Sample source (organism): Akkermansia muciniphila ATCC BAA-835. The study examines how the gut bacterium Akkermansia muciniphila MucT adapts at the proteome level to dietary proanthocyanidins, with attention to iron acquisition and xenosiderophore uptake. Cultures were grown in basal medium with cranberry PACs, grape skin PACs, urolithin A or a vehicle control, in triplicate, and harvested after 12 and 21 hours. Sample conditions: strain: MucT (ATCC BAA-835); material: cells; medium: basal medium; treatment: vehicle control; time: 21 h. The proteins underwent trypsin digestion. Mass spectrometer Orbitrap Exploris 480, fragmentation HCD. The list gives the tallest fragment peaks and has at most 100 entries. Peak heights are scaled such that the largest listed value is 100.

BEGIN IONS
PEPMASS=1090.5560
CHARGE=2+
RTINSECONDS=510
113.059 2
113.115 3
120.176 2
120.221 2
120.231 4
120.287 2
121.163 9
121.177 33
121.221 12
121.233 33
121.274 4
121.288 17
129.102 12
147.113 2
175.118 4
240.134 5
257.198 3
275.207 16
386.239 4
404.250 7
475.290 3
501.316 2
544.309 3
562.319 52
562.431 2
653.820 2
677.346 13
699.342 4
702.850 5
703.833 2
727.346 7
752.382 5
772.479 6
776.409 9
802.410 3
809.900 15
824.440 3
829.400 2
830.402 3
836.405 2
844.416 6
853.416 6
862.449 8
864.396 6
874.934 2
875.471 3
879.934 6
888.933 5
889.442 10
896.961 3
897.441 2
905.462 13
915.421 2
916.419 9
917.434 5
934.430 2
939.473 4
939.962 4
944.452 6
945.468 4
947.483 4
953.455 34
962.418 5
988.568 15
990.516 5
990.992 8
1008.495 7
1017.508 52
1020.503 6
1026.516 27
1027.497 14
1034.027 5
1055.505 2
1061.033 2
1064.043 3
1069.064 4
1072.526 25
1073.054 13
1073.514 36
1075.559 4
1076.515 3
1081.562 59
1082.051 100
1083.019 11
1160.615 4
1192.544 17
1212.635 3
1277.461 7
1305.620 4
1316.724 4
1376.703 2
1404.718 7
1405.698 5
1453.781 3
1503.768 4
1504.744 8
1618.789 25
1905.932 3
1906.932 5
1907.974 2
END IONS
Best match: ISSTGSGHHRGDLVVDSAEKK
Posterior probability: 0.99
PTMs: none
Formula: C90H150N30O33
Error: -0.3 ppm
Share of listed intensity explained: 59%
Bonds covered: 15 of 20
Protein: DNA-directed RNA polymerase subunit beta (rpoB, B2UQY2)
Ion assignments: 129.102 -> y1-H2O; 147.113 -> y1; 257.198 -> y2-H2O; 275.207 -> y2; 386.239 -> y3-H2O; 404.250 -> y3; 475.290 -> y4; 544.309 -> y5-H2O; 562.319 -> y5; 677.346 -> y6; 699.342 -> a8; 702.850 -> b14(2+); 727.346 -> b8; 752.382 -> b15(2+); 776.409 -> y7; 809.900 -> b16(2+); 824.440 -> y15(2+); 836.405 -> a9; 844.416 -> b17-H2O(2+); 853.416 -> b17(2+); 864.396 -> b9; 875.471 -> y8; 879.934 -> b18-H2O(2+); 888.933 -> b18(2+); 889.442 -> b18(2+) isotope; 944.452 -> b19-H2O(2+); 953.455 -> b19(2+); 988.568 -> y9; 990.516 -> y19(2+); 1008.495 -> b20-H2O(2+); 1017.508 -> b20(2+); 1020.503 -> b10; 1034.027 -> y20(2+); 1081.562 -> p-H2O(2+); 1082.051 -> p-NH3(2+); 1160.615 -> y11; 1192.544 -> b12; 1305.620 -> b13; 1316.724 -> y12; 1376.703 -> a14; 1404.718 -> b14; 1453.781 -> y13; 1503.768 -> b15; 1618.789 -> b16; 1905.932 -> b19; 1906.932 -> b19 isotope